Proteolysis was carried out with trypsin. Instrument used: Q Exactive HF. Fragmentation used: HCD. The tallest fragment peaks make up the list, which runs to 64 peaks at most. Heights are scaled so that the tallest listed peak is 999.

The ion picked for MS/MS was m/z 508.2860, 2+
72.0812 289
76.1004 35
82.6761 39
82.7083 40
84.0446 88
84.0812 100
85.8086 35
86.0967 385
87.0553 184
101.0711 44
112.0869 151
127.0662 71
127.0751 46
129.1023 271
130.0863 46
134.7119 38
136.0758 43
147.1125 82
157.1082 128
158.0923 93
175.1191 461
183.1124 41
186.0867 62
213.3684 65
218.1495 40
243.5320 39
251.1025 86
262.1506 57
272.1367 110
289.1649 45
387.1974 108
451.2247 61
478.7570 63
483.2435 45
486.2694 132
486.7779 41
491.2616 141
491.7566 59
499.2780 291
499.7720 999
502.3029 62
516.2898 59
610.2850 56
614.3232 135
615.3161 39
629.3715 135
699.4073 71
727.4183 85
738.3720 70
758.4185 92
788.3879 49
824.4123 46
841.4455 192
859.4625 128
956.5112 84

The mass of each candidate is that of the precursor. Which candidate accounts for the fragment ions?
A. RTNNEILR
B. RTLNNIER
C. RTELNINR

It is C, RTELNINR. Matched b and y ions per candidate: 4 for A, 4 for B and 10 for C.

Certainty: confident, 99%
Labelled peaks: 175.1191: y1, 289.1649: y2, 516.2898: y4, 629.3715: y5, 758.4185: y6, 859.4625: y7, 387.1974: b3, 614.3232: b5, 727.4183: b6, 841.4455: b7, 157.1082: y1-H2O, 158.0923: y1-NH3, 272.1367: y2-NH3, 824.4123: b7-NH3, 499.2780: precursor-H2O^2, 499.7720: precursor-NH3^2, 84.0446: E-H2O immonium, 86.0967: L/I immonium, 87.0553: N immonium, 112.0869: R-NH3 immonium